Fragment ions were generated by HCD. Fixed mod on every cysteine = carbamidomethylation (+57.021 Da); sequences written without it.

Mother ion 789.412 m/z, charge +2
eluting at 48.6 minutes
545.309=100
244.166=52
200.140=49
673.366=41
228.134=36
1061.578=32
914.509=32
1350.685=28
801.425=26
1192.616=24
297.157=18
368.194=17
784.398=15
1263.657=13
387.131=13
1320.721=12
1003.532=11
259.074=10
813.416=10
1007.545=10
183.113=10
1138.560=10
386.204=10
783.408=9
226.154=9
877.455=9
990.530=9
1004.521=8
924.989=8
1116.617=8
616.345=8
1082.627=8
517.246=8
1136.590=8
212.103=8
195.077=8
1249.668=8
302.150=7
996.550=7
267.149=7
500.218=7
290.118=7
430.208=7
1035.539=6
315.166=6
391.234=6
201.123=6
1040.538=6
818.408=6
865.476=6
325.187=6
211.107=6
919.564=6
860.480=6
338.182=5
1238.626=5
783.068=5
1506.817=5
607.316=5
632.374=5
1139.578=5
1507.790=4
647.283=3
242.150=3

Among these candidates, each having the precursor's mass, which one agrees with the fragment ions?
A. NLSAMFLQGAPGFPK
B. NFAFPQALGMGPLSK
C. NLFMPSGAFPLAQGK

Pick A, NLSAMFLQGAPGFPK.

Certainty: 99%
Explained peaks:
* 183.113 = internal-LS-H2O
* 200.140 = a_2
* 201.123 = internal-LS
* 211.107 = b_2-NH3
* 226.154 = y_2-H2O
* 228.134 = b_2
* 242.150 = internal-LQ
* 244.166 = y_2
* 290.118 = internal-SAM
* 297.157 = b_3-H2O
* 302.150 = internal-PGF
* 315.166 = b_3
* 368.194 = b_4-H2O
* 386.204 = b_4
* 391.234 = y_3
* 500.218 = b_5-NH3
* 517.246 = b_5
* 545.309 = y_5
* 616.345 = y_6
* 647.283 = b_6-NH3
* 673.366 = y_7
* 784.398 = y_8-NH3
* 801.425 = y_8
* 914.509 = y_9
* 1061.578 = y_10
* 1192.616 = y_11
* 1263.657 = y_12
* 1350.685 = y_13